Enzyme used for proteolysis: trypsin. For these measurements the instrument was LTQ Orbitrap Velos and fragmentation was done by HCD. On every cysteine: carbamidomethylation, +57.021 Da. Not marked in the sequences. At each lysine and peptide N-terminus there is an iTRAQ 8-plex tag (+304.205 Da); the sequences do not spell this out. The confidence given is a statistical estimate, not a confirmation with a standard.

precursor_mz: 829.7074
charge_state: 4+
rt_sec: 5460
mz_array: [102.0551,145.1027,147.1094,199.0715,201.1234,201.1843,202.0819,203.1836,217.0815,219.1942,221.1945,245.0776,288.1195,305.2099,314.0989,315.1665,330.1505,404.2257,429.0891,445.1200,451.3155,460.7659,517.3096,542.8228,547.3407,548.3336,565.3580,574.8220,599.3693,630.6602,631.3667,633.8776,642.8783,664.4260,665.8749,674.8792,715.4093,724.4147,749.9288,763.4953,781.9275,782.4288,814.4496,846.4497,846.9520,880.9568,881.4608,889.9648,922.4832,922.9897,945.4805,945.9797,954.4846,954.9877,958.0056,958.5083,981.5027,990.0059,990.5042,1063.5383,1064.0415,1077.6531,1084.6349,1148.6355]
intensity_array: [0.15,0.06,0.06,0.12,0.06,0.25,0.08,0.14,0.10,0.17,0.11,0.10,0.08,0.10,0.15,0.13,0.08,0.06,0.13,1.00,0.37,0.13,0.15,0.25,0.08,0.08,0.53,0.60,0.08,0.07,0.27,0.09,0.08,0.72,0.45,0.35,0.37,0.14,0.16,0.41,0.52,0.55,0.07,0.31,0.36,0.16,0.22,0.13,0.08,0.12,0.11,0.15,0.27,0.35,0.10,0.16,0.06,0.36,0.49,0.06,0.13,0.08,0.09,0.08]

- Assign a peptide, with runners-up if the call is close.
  {"RM(ox)AQLLDLSVDESEAFLSNLVVNK": "99%"}

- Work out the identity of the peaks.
  451.3155: y1
565.3580: y2
664.4260: y3
763.4953: y4
1077.6531: y7
404.2257: b4++
460.7659: b5++
517.3096: b6++
1148.6355: b7
574.8220: b7++
631.3667: b8++
674.8792: b9++
724.4147: b10++
781.9275: b11++
846.4497: b12++
889.9648: b13++
954.4846: b14++
990.0059: b15++
1063.5383: b16++
547.3407: y2-H2O
548.3336: y2-NH3
1084.6349: b7-CH4SO
665.8749: b9-H2O++
715.4093: b10-H2O++
880.9568: b13-H2O++
945.4805: b14-H2O++
945.9797: b14-NH3++
199.0715: int ES-H2O
201.1234: int LS
202.0819: int SN
217.0815: int ES
245.0776: int DE
288.1195: int SEA
315.1665: int LSN
102.0551: immonium E
305.2099: intact tag
782.4288: b11++ 13C
846.9520: b12++ 13C
881.4608: b13-H2O++ 13C
954.9877: b14++ 13C
990.5042: b15++ 13C
1064.0415: b16++ 13C

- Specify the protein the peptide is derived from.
  26S proteasome non-ATPase regulatory subunit 12 (Psmd12, Q5XIC6, Rattus norvegicus), residues 377 to 400 (not unique: other genes encoding it, 1).

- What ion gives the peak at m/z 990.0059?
  The peak at m/z 990.0059 is assigned to b15++, which represents the first 15 residues (RMAQLLDLSVDESEA), charge 2+.